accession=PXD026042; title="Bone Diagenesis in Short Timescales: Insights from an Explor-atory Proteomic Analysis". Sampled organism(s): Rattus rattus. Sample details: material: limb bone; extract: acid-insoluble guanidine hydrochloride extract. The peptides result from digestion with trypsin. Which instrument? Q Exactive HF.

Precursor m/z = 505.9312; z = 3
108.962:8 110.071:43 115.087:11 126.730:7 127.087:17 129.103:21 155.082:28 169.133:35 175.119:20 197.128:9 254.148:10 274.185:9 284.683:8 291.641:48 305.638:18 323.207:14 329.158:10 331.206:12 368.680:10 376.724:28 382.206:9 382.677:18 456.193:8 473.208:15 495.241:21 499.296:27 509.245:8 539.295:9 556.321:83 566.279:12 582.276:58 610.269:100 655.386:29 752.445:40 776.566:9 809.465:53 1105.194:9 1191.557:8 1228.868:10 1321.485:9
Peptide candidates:
  DGRSGHPGPVGPAGVR: 99%
Calculated monoisotopic mass: 1514.7702 Da
Intensity explained: 76%
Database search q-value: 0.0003
Source protein: Collagen alpha-2(I) chain (Col1a2, P02466)
Neutral mass: 1514.772 Da
Stretches of unproven order: D1-R3, S4-G5, P12-A13
Marked peaks:
108.962 8 unassigned
110.071 43 H immonium
115.087 11 unassigned
126.730 7 unassigned
127.087 17 internal-PG-CO
129.103 21 unassigned
155.082 28 internal-PG
169.133 35 internal-PV-CO
175.119 20 y1
197.128 9 internal-PV
254.148 10 internal-GPV
274.185 9 y2
284.683 8 unassigned
291.641 48 unassigned
305.638 18 b6 2+
323.207 14 unassigned
329.158 10 b3
331.206 12 y3
368.680 10 unassigned
376.724 28 y8 2+
382.206 9 unassigned
382.677 18 b8 2+
456.193 8 b5-NH3
473.208 15 b5
495.241 21 unassigned
499.296 27 y5
509.245 8 b11 2+
539.295 9 y6-NH3
556.321 83 y6
566.279 12 unassigned
582.276 58 a6
610.269 100 b6
655.386 29 y7
752.445 40 y8
776.566 9 unassigned
809.465 53 y9
1105.194 9 unassigned
1191.557 8 unassigned
1228.868 10 unassigned
1321.485 9 unassigned